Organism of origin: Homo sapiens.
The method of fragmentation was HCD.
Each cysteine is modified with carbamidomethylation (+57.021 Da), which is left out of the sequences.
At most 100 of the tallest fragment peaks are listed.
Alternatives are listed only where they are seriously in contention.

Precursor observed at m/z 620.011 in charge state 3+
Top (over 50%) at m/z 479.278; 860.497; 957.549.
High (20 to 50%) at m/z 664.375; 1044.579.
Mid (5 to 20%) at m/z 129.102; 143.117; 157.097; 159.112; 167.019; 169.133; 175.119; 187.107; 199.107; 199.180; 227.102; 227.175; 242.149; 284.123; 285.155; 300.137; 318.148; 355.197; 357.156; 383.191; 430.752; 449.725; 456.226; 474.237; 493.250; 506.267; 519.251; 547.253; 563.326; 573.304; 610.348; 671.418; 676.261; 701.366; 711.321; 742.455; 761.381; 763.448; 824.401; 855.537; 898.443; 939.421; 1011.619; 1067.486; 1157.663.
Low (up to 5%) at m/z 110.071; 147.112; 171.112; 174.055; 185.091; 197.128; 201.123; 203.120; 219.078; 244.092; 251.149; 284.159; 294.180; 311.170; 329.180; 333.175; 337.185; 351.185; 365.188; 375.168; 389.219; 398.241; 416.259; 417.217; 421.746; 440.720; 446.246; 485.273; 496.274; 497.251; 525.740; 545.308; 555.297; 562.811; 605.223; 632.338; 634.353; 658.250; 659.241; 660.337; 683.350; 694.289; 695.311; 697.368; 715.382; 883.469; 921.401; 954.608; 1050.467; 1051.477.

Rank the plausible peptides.
VSMVGVQLSPPVTFQLR (confident)

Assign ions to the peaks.
129.102 VG-CO internal, 157.097 VG internal, 159.112 a(2), 169.133 PV-CO internal, 175.119 y(1), 185.091 SP internal, 187.107 b(2), 197.128 PV internal, 201.123 LS internal, 219.078 SM internal, 242.149 QL internal, 285.155 GVQ internal, 294.180 PPV internal, 300.137 b(3)-H2O, 311.170 QLS-H2O internal, 318.148 b(3), 329.180 QLS internal, 375.168 SMVG internal, 389.219 a(4), 398.241 GVQL internal, 416.259 y(3), 417.217 b(4), 421.746 y(7)-H2O++, 430.752 y(7)++, 446.246 a(5), 456.226 b(5)-H2O, 474.237 b(5), 479.278 y(8)++, 545.308 a(6), 555.297 b(6)-H2O, 563.326 y(4), 573.304 b(6), 664.375 y(5), 683.350 b(7)-H2O, 701.366 b(7), 763.448 y(6), 860.497 y(7), 883.469 b(9)-H2O, 957.549 y(8), 1044.579 y(9), 1157.663 y(10)